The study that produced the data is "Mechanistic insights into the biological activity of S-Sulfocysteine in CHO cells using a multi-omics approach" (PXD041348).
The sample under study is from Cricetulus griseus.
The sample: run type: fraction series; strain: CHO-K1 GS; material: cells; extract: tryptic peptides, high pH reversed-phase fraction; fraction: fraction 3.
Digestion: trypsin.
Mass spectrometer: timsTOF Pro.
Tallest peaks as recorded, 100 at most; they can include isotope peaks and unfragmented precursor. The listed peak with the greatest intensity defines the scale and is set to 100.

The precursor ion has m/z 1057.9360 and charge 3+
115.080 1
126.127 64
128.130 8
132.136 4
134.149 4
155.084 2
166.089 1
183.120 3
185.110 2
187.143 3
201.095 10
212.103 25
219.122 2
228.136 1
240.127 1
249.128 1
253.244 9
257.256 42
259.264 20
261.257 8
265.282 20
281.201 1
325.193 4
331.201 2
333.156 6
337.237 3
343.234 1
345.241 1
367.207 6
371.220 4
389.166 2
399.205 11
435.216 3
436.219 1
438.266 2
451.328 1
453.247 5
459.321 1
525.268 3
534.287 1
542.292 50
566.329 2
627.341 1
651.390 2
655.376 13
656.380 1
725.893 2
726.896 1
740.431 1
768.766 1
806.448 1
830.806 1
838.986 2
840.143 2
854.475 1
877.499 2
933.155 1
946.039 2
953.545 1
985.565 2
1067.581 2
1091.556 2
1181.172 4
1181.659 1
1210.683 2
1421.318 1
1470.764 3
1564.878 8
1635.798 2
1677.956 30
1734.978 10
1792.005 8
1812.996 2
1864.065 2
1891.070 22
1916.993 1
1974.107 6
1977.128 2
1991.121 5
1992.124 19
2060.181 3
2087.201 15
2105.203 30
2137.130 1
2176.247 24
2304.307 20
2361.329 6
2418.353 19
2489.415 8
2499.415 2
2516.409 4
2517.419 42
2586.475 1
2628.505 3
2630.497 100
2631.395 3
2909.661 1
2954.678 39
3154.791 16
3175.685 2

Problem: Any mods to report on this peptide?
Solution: Yes, record a TMTpro tag on the N-terminus and a TMTpro tag on K7.

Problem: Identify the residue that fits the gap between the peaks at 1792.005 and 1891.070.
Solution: Peak-to-peak difference 99.065; matches valine (V), residue mass 99.068.

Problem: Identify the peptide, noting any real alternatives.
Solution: (+304.21)-NDEELNK(+304.21)LLGGVTIAQGGVLPNIQA
Certainty: almost certain

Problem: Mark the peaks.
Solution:
| m/z | ion |
|---|---|
| 126.127 | reporter ion |
| 128.130 | reporter ion |
| 132.136 | reporter ion |
| 134.149 | reporter ion |
| 212.103 | internal-PN |
| 228.136 | internal-LN |
| 331.201 | y3 |
| 453.247 | internal-PNIQ |
| 525.268 | y5-NH3 |
| 534.287 | b2 |
| 542.292 | y5 |
| 655.376 | y6 |
| 656.380 | y6 iso1 |
| 946.039 | b12++ |
| 1067.581 | y11 |
| 1181.172 | b17++ |
| 1421.318 | b22++ |
| 1564.878 | b8 |
| 1677.956 | b9 |
| 1734.978 | b10 |
| 1792.005 | b11 |
| 1891.070 | b12 |
| 1974.107 | b13-H2O |
| 1992.124 | b13 |
| 2087.201 | b14-H2O |
| 2105.203 | b14 |
| 2176.247 | b15 |
| 2304.307 | b16 |
| 2361.329 | b17 |
| 2418.353 | b18 |
| 2489.415 | a19 |
| 2499.415 | b19-H2O |
| 2517.419 | b19 |
| 2630.497 | b20 |
| 2954.678 | b23 |

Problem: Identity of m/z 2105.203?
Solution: The ion b14 accounts for m/z 2105.203: the first 14 residues (NDEELNKLLGGVTI), charge 1+.

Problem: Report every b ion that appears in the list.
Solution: b2, b8, b9, b10, b11, b12, b13, b14, b15, b16, b17, b18, b19, b20, b22 and b23.

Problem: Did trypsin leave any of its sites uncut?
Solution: Missed cleavages: 1; C-terminal to K7.